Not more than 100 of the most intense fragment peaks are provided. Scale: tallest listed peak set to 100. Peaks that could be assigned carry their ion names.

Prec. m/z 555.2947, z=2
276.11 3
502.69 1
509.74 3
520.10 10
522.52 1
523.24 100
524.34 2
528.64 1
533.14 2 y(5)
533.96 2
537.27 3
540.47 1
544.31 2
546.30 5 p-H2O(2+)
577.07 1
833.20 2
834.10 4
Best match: [TMT6plex]-M[Oxidation]AETVSAR, 60%
Measured neutral mass: 1108.575 Da

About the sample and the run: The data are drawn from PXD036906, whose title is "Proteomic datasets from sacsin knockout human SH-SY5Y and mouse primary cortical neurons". Sample from Mus musculus. Digestion of the proteins employed trypsin. The peptide ions were fragmented by CID. Fragment masses are of low resolution, good to about 0.5 m/z.